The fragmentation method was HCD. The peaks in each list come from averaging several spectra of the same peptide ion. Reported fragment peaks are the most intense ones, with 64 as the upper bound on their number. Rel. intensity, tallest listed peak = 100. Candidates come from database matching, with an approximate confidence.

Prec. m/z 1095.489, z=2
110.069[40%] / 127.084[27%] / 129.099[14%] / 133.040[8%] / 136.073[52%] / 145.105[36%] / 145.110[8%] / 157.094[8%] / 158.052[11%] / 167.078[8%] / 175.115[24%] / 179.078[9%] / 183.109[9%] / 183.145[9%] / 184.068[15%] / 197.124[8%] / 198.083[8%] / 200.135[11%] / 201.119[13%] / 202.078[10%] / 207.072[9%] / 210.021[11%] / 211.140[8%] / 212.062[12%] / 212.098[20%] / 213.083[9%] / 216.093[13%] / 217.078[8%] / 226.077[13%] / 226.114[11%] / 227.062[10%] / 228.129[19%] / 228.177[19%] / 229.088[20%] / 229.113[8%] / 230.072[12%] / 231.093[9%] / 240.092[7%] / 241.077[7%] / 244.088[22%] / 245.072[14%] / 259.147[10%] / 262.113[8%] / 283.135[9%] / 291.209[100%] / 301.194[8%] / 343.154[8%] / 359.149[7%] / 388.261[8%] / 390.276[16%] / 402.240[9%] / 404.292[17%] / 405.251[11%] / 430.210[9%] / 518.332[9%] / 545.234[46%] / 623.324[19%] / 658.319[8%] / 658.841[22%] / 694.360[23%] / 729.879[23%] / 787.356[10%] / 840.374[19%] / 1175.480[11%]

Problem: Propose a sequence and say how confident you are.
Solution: (itraq4)-NGNDIEIDYGDMINC(cam)FR (confidence 0.99)

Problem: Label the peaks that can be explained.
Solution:
133.040	immonium C(cam)
136.073	immonium Y
145.105	tag ion
175.115	y(1)
259.147	b(1)
430.210	b(3)
545.234	b(4)
658.319	b(5)
787.356	b(6)
840.374	y(6)
1175.480	y(9)